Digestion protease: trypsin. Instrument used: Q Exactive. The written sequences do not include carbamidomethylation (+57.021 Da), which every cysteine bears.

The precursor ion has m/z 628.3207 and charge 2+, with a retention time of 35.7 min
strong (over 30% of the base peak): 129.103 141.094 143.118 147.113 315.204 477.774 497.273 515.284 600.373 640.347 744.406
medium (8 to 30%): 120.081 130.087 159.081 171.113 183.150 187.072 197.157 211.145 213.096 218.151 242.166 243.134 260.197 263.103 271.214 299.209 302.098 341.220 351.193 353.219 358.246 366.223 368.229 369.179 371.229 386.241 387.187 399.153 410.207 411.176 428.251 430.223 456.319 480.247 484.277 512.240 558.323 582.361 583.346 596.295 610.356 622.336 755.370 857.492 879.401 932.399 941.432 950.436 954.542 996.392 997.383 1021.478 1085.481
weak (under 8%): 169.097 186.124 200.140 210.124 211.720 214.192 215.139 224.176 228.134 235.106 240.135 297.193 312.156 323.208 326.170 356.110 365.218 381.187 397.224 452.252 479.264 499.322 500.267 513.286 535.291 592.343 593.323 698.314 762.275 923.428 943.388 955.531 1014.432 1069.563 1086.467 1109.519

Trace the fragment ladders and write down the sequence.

Precursor: m/z 628.3207; charge: 2+; neutral mass: 1254.627 Da.

The y series goes from the C-terminus, and its starting value is water plus a proton (19.018):
y1 147.113: +128.095 = K
y2 218.151: +71.038 = A
y3 315.204: +97.053 = P
y4 430.223: +115.019 = D
y5 558.323: +128.100 = K
y6 744.406: +186.083 = W
y7 857.492: +113.086 = L/I
y8 954.542: +97.050 = P
y9 1069.563: +115.021 = D
Difference between MH+ and the last y ion: 186.07 = a gap that may be W, or A + D, or E + G (this step gives no order)

b ladder, starting at 1.007 for a proton, read from the N-terminus:
b(n) 187.072: +186.065 = a gap that may be W, or A + D, or E + G (this step gives no order)
b(n) 302.098: +115.026 = D
b(n) 399.153: +97.055 = P
b(n) 512.240: +113.087 = L/I
b(n) 698.314: +186.074 = W
b(n) 941.432: +243.118 = a gap that may be D + K, or G + W, or R + S (this step gives no order)
b(n) 1109.519: +168.087 = a gap that may be A + P (this step gives no order)
End of the b ladder to MH+ - H2O: 128.10 = K

Partial sequence: [gap 186.065]DPLWKDPAK. L is written for L/I.

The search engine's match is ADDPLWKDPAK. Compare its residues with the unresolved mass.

The gap of 186.065 is AD, calculated 186.064.
Total: 1254.624 Da calculated, 1254.627 Da from the precursor.

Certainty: almost certain
Ion assignments: y1 at 147.113, y2 at 218.151, y3 at 315.204, y4 at 430.223, y5 at 558.323, y6 at 744.406, y7 at 857.492, y8 at 954.542, y8^2+ at 477.774, y9 at 1069.563, y9^2+ at 535.291, b2 at 187.072, b3 at 302.098, b4 at 399.153, b5 at 512.240, b6 at 698.314, b8 at 941.432, b10 at 1109.519, y1-H2O at 129.103, y1-NH3 at 130.087, y2-H2O at 200.140, y3-H2O at 297.193, b8-H2O at 923.428, b9-NH3 at 1021.478, internal-DPL at 326.170, internal-PLW at 397.224, internal-PLWKD at 640.347